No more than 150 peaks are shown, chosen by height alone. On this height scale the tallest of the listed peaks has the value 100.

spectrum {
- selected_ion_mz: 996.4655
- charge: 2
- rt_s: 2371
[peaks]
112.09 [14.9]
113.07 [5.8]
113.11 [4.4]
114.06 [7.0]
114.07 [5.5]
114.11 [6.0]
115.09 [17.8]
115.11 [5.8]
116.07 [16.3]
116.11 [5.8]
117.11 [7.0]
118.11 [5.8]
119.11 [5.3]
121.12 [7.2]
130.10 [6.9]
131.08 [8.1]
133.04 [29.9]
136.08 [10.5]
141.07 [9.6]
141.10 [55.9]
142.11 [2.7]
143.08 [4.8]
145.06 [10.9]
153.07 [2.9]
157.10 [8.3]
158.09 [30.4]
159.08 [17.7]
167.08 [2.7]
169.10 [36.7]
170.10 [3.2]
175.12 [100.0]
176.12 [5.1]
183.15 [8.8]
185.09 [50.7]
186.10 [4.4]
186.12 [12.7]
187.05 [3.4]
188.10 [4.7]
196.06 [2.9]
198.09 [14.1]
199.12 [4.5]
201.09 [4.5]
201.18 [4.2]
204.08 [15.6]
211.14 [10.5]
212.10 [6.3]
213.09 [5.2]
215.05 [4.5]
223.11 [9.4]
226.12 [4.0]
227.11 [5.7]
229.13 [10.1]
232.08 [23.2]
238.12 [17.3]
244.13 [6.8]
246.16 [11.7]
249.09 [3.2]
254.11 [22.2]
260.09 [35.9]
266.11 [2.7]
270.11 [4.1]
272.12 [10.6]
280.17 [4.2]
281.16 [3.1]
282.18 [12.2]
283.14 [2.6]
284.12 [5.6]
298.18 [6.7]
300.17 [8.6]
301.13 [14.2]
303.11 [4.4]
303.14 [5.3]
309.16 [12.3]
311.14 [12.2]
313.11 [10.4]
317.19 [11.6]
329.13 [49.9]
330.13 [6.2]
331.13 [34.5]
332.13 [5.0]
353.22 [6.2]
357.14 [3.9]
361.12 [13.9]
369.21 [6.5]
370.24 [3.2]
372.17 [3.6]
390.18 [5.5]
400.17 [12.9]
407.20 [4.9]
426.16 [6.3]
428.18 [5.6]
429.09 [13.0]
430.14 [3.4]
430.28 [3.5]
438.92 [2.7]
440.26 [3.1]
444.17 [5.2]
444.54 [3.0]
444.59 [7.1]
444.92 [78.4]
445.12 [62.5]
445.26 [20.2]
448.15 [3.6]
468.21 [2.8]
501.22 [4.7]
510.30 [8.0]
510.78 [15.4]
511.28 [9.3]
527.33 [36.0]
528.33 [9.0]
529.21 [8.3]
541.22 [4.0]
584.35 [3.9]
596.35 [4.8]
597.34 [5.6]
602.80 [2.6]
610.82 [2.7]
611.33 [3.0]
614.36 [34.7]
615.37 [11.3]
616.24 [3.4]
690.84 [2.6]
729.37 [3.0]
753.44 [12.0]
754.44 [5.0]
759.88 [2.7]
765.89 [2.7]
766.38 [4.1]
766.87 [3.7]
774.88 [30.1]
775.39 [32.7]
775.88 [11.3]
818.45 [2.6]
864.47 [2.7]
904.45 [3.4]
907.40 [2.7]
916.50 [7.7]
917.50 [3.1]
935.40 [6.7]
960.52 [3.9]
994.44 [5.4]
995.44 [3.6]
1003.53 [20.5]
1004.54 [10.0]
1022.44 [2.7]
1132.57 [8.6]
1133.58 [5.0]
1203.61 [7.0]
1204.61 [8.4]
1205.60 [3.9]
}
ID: (ac)-AASGDPAC(cam)AESYRSPLAAR [99%]
Chemical formula: C82H130N26O30S
Precursor error: -0.1 ppm
Intensity explained: 58%
Measured neutral mass: 1990.916 Da
Residues whose order the peaks leave open: A1-A2, G4-D5, A9-E10, S11-R13
Fragment matches: Imm-R-NH3 at 112.09; tag reporter at 113.11; tag reporter at 114.11; tag reporter at 115.11; tag reporter at 116.11; tag reporter at 117.11; tag reporter at 118.11; tag reporter at 119.11; tag reporter at 121.12; Imm-C(cam) at 133.04; Imm-Y at 136.08; a2 at 157.10; y1-NH3 at 158.09; b2-H2O at 167.08; y1 at 175.12; y1 13C at 176.12; b2 at 185.09; b2 13C at 186.10; y2-NH3 at 229.13; a3 at 244.13; y2 at 246.16; b3-H2O at 254.11; SGD internal at 260.09; GDP internal at 270.11; b3 at 272.12; SPL-H2O internal at 280.17; PLA internal at 282.18; DPA internal at 284.12; SPL internal at 298.18; y3-NH3 at 300.17; AC(cam)A internal at 303.11; b4-H2O at 311.14; y3 at 317.19; PAC(cam) internal at 329.13; PAC(cam) internal 13C at 330.13; ASGD internal at 331.13; ASGD internal 13C at 332.13; PLAA internal at 353.22; SGDP internal at 357.14; C(cam)AE internal at 361.12; SPLA internal at 369.21; PAC(cam)A internal at 400.17; SYR internal at 407.20; b5-H2O at 426.16; y4 at 430.28; b5 at 444.17; C(cam)AES internal at 448.15; y5-NH3 at 510.30; y9++ at 510.78; y9++ 13C at 511.28; y5 at 527.33; y5 13C at 528.33; PAC(cam)AE internal at 529.21; b6 at 541.22; y6-H2O at 596.35; y6-NH3 at 597.34; y11++ at 610.82; y11++ 13C at 611.33; y6 at 614.36; y6 13C at 615.37; PAC(cam)AES internal at 616.24; y12++ at 690.84; y7-NH3 at 753.44; y7-NH3 13C at 754.44; y14-H2O++ at 765.89; y14-NH3++ at 766.38; y14-NH3++ 13C at 766.87; y14++ at 774.88; y14++ 13C at 775.39; y14++ 13C2 at 775.88; y8-NH3 at 916.50; y8-NH3 13C at 917.50; y9-NH3 at 1003.53; y9-NH3 13C at 1004.54; y10-NH3 at 1132.57; y10-NH3 13C at 1133.58; y11-NH3 at 1203.61; y11-NH3 13C at 1204.61; y11-NH3 13C2 at 1205.60

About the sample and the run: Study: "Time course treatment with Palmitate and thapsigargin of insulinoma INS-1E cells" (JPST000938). Taxonomy: Rattus rattus. Sample conditions: material: INS-1E insulinoma cells; strain: INS-1E. The protease used was trypsin. Acquisition details: instrument LTQ Orbitrap Velos, fragmentation HCD.